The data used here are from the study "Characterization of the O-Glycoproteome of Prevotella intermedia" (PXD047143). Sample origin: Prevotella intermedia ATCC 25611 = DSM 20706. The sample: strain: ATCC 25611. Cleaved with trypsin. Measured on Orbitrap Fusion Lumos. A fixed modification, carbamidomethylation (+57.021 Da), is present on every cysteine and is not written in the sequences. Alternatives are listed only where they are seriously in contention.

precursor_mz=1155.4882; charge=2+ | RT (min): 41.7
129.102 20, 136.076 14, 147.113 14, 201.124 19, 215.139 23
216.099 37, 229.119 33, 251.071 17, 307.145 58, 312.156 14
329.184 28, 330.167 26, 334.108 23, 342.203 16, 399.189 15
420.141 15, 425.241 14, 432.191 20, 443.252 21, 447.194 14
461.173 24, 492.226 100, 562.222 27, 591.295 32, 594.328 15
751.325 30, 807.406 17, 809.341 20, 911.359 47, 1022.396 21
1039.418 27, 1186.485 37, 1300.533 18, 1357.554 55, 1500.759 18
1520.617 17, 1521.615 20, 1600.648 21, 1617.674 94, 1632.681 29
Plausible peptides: {"LDLTSM(diox)PYGNFQCCVGQCK": "85%"}
Molecular formula: C95H148N26O33S4 | Precursor error: +1.5 ppm | Backbone bonds with an ion: 15 of 18 | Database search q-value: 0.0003 | Protein match: Lipocalin-like domain-containing protein (CTM62_06575, A0A2D3L7J4) | Protein positions: 79-97 | Taxon: Prevotella intermedia | Observed mass: 2308.962 Da | Order not fixed by the main ion series: L1-D2, S5-M6, G16-Q17
Fragment ions: 492.226 [y4]; 1617.674 [y13]; 307.145 [y2]; 1357.554 [y11]; 911.359 [y7]; 1186.485 [y9]; 229.119 [b2]; 591.295 [y5]; 751.325 [y6]; 1039.418 [y8]; 330.167 [internal DLT]; 215.139 [internal LT]; 443.252 [b4]; 1022.396 [y8-NH3]; 1600.648 [y13-NH3]; 129.102 [y1-H2O]; 809.341 [y13^2+]; 432.191 [internal PYGN]; 1521.615 [y12 iso1]; 201.124 [a2]; 1300.533 [y10]; 1520.617 [y12]; 251.071 [internal SM(diox)]; 342.203 [b3]; 420.141 [internal CCV]; 312.156 [internal DLT-H2O]; 136.076 [immonium Y]; 147.113 [y1]; 425.241 [b4-H2O]